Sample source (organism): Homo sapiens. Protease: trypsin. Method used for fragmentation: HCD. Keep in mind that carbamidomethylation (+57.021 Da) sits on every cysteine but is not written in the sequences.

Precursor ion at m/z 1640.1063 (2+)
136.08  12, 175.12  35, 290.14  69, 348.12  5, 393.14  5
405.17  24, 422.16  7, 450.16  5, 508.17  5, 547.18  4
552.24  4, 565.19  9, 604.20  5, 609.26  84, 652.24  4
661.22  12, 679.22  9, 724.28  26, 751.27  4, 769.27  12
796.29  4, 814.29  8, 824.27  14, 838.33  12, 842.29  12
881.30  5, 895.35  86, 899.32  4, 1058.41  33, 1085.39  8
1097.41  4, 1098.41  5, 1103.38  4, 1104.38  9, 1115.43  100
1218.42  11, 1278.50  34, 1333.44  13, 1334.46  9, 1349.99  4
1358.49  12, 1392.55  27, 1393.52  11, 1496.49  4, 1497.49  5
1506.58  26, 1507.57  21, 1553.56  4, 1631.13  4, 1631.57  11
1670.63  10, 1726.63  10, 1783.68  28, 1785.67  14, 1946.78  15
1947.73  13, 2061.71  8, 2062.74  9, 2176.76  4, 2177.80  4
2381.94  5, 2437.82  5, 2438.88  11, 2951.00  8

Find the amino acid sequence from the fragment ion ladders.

The precursor m/z of 1640.1063 at charge 2+ translates to a neutral mass of 3278.198 Da.

y-ion series, C-terminus onward, starting at 19.018 (water plus a proton):
y1 175.12: +156.10 = R
y2 290.14: +115.02 = D
y3 405.17: +115.03 = D
y4 552.24: +147.07 = F
y5 609.26: +57.02 = G
y6 724.28: +115.02 = D
y7 838.33: +114.05 = N
y8 895.35: +57.02 = G
y9 1058.41: +163.06 = Y
y10 1115.43: +57.02 = G
y11 1278.50: +163.07 = Y
y12 1392.55: +114.05 = N
y13 1506.58: +114.03 = N
y ion 1783.68: +277.10 = a gap consistent with N + Y
Beyond the last y ion, up to the whole peptide (MH+): 1495.53 = a gap of unknown composition

Reading the b ions from the N-terminus, with a proton (1.007) as the start:
b ion 450.16: +449.15 = a gap of unknown composition
b ion 565.19: +115.03 = D
b ion 679.22: +114.03 = tentatively N, or G + G
b ion 842.29: +163.07 = Y
b ion 899.32: +57.03 = G
b ion 1218.42: +319.10 = a gap of unknown composition
b ion 1333.44: +115.02 = D
b ion 1496.49: +163.05 = Y

Result: (449.15 Da)D(114.03 Da)YG(319.10 Da)DY(277.10 Da)NNYGYGNDGFDDR, incomplete where a mass is shown.

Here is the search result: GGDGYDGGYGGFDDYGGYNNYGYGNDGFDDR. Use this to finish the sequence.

GGDGY accounts for the 449.15 gap (calc. 449.155).
GG accounts for the 114.03 gap (calc. 114.043).
GFD accounts for the 319.10 gap (calc. 319.117).
GGY accounts for the 277.10 gap (calc. 277.106).
Total: 3278.203 Da calculated, 3278.198 Da from the precursor.

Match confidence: 99%
Peak identities: y10 at 1115.43 | y8 at 895.35 | y5 at 609.26 | y2 at 290.14 | y1 at 175.12 | y11 at 1278.50 | y9 at 1058.41 | y16 at 1783.68 | y12 at 1392.55 | y6 at 724.28 | y13 at 1506.58 | y3 at 405.17 | b9-H2O at 824.27 | b14 at 1333.44 | y7 at 838.33 | b9 at 842.29 | b8-H2O at 661.22 | immonium Y at 136.08 | precursor-NH3++ at 1631.57 | b13 at 1218.42 | b6 at 565.19 | b8 at 679.22 | b12-H2O at 1085.39 | a5 at 422.16 | y10-NH3 at 1098.41 | b10-H2O at 881.30 | GDGY internal at 393.14 | b5 at 450.16 | b15 13C at 1497.49 | b7-H2O at 604.20 | y4 at 552.24 | b10 at 899.32 | b15 at 1496.49 | b6-H2O at 547.18 | y10-H2O at 1097.41 | b16 at 1553.56